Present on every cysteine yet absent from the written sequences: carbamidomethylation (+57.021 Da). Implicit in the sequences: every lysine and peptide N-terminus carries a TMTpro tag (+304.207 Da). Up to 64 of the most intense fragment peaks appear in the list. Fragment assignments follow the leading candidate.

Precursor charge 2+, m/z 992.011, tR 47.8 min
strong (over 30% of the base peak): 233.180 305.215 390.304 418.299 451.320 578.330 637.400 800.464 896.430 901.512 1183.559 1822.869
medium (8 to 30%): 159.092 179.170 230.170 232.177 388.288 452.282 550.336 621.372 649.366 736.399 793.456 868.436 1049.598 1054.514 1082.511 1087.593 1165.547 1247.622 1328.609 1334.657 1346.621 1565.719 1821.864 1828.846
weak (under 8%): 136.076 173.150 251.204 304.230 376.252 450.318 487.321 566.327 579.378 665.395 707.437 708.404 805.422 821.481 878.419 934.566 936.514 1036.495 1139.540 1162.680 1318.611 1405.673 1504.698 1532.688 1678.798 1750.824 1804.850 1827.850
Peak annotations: Y immonium 136.08 | W immonium 159.09 | intact tag 305.22 | a1 390.30 | b1 418.30 | y1 451.32 | a2 550.34 | b2 578.33 | a3 621.37 | y2 637.40 | b3 649.37 | a4 708.40 | b4 736.40 | y3 800.46 | a5 868.44 | b5-H2O 878.42 | b5 896.43 | y4 901.51 | a6 1054.51 | b6 1082.51 | y5 1087.59 | b7-H2O 1165.55 | b7 1183.56 | y6 1247.62 | b8-H2O 1328.61 | y7 1334.66 | b8 1346.62 | a9 1504.70 | b9 1532.69 | y9 1565.72
Proposed peptide: LCASCWTYWK (confidence 99%)
Modified residues: only the fixed ones
Molecular formula: C79[13C]14H137N17[15N]4O22S2
Theoretical neutral mass: 1982.0040 Da
Explained intensity: 67%
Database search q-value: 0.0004
Observed mass: 1982.007 Da
Residues the ladder does not order: none

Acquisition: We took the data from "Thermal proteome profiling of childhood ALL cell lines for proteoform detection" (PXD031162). Material from Homo sapiens was analysed. Experimental condition: material: cells; health: childhood B cell precursor acute lymphoblastic leukemia; extract: soluble protein after heat treatment; fraction: 56. The peptides come from proteins digested with trypsin. Mass spectrometer: Q Exactive HF. Fragmentation method: HCD.